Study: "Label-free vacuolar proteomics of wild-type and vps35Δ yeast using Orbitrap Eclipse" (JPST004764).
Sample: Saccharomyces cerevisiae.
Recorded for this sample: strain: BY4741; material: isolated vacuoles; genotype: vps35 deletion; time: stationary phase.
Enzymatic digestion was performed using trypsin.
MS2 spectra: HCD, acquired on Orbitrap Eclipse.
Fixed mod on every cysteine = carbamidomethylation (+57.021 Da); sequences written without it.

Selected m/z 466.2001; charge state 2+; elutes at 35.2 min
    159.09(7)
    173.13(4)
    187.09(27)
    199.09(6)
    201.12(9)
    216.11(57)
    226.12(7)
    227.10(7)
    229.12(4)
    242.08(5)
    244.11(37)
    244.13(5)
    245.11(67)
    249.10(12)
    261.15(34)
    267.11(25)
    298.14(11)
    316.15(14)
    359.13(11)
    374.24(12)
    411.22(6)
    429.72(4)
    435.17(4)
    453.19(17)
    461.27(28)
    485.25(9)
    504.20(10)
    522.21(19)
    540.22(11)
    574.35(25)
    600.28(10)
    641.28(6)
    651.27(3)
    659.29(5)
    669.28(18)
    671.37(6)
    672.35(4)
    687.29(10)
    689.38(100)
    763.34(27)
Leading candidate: EHWSFPE 0.95
Modified residues: none
Formula: C44H54N10O13
Share of listed intensity explained: 30%
Backbone bonds with an ion: 4 of 6
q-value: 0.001
Protein match: Alpha-1,2 mannosyltransferase KTR1 (KTR1, P27810)
Protein positions: 138-144
Measured neutral mass: 930.386 Da
Residues the ladder does not order: E1-H2, P6-E7
Labelled peaks: 245.11 is y2, 267.11 is b2, 453.19 is b3, 540.22 is b4, 687.29 is b5, 227.10 is y2-H2O, 249.10 is b2-H2O, 435.17 is b3-H2O, 522.21 is b4-H2O, 669.28 is b5-H2O, 659.29 is a5, 159.09 is immonium W